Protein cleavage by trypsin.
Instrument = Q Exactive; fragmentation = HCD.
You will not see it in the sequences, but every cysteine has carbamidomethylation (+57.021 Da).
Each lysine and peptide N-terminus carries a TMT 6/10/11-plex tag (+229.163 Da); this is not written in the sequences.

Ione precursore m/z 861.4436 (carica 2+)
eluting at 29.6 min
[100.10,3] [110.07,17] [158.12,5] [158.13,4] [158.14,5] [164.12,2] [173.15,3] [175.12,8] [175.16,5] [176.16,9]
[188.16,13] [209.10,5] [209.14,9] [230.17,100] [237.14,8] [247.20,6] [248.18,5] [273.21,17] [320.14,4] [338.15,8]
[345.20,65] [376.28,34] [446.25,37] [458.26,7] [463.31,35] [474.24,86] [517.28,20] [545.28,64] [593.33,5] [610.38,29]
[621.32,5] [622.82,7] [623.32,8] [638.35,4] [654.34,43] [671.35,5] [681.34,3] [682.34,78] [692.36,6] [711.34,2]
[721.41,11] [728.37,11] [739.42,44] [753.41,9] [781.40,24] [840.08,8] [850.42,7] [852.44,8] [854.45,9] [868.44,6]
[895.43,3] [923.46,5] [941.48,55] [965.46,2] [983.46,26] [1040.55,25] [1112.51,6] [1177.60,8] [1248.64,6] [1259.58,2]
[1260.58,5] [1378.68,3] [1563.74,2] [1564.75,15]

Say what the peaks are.
110.07 = Imm-H, 209.10 = AH internal, 209.14 = HV-CO internal, 230.17 = cleaved tag, 237.14 = HV internal, 320.14 = EAH-H2O internal, 338.15 = EAH internal, 345.20 = b1, 376.28 = y1, 446.25 = a2, 463.31 = y2, 474.24 = b2, 517.28 = a3, 545.28 = b3, 610.38 = y3, 654.34 = a4, 682.34 = b4, 721.41 = y4-H2O, 739.42 = y4, 753.41 = a5, 781.40 = b5, 850.42 = b6-H2O, 852.44 = parent-H2O^2, 854.45 = y5, 868.44 = b6, 923.46 = y6-H2O, 941.48 = y6, 965.46 = b7-H2O, 983.46 = b7, 1040.55 = y7, 1112.51 = b8, 1177.60 = y8, 1248.64 = y9, 1259.58 = b9

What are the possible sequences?
1. DEAHVSDEFSK 0.99

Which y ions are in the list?
y1, y2, y3, y4, y5, y6, y7, y8 and y9.

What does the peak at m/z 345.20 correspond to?
m/z 345.20 represents b1, namely the first residue (D), charge 1+.